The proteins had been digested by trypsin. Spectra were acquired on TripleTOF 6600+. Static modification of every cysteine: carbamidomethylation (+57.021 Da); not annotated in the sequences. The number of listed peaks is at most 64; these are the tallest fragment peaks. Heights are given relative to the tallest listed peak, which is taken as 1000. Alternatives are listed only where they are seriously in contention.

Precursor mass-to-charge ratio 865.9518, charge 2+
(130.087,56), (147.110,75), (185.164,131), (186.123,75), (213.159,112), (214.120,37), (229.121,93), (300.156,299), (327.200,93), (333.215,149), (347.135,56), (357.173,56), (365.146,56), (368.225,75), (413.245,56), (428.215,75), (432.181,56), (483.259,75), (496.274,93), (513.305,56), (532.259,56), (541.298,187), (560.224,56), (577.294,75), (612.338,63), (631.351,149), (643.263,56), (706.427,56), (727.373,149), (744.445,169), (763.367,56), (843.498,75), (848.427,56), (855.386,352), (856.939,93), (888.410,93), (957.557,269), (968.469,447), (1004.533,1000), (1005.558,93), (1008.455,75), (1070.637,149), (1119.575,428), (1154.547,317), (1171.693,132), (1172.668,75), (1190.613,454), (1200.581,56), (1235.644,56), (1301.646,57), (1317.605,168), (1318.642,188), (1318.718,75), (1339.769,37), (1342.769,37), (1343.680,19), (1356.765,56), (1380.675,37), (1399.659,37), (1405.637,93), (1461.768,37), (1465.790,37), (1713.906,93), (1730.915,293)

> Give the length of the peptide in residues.
A total of 16 residues.

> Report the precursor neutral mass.
From (m/z − 1.00728) × 2 we get 1729.889 Da.

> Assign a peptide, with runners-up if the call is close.
LADLQADPNSPLYSVK (0.90) / LADIQADPNSPLYSVK (0.10)
Leucine and isoleucine cannot be told apart here.

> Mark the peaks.
* 1004.533 = y9
* 1190.613 = y11
* 1119.575 = y10
* 300.156 = b3
* 1730.915 = p
* 1318.642 = y12
* 541.298 = b5
* 333.215 = y3
* 727.373 = b7
* 229.121 = internal DL
* 496.274 = y4
* 856.939 = p-H2O(2+)
* 147.110 = y1
* 428.215 = internal ADLQ
* 1008.455 = b10-NH3
* 612.338 = b6
* 1301.646 = y12-NH3
* 706.427 = y6
* 130.087 = y1-NH3
* 413.245 = b4
* 513.305 = a5
* 1235.644 = b12
* 1380.675 = b13-H2O

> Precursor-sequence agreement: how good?
theoretical_mz=865.9516; error=+0.2 ppm.

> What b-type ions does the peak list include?
b3, b4, b5, b6, b7 and b12.

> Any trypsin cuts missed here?
No missed sites.